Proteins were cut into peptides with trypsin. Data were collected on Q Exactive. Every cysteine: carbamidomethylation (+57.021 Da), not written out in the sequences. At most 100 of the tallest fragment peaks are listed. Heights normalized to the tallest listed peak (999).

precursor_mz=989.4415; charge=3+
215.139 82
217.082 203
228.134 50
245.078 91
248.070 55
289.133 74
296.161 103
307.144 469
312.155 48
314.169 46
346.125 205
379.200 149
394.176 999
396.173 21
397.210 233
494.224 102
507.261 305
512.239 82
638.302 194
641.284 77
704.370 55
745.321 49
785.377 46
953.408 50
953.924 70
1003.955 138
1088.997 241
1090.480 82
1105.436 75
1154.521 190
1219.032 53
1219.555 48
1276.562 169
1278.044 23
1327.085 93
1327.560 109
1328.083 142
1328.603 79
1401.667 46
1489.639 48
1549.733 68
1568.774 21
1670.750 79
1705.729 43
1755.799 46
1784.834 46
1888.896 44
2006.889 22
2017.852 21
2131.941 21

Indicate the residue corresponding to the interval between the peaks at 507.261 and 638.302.
Between the peaks lies a gap of 131.041, matching methionine (M), for which the residue mass is 131.040.

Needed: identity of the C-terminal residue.
K (lysine).

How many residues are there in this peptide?
Peptide length = 25 residues.

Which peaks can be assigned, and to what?
215.139 = internal LT | 217.082 = internal TD | 245.078 = internal DE | 248.070 = internal SC | 289.133 = y2-H2O | 296.161 = b3-H2O | 307.144 = y2 | 314.169 = b3 | 346.125 = internal TDE | 394.176 = y3 | 397.210 = b4-H2O | 507.261 = y4 | 512.239 = b5-H2O | 638.302 = y5 | 641.284 = b6-H2O | 745.321 = y11++ | 785.377 = y6 | 953.408 = y15++ | 1003.955 = y16++ | 1088.997 = y18++ | 1105.436 = y8 | 1154.521 = y19++ | 1219.032 = y20++ | 1276.562 = y21++ | 1278.044 = b22-H2O++ | 1327.085 = y22++ | 1489.639 = y11 | 1705.729 = y13 | 2006.889 = y16

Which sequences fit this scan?
EALTDEMGLTSLTDREVCCFMISCK
Confidence in the match: confident, 99%

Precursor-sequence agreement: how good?
The calculated value is m/z 989.4406, and the resulting error is +0.9 ppm.

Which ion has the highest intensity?
The annotation at m/z 394.176 is y3, which stands for the last 3 residues (SCK), charge 1+.

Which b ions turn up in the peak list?
b3.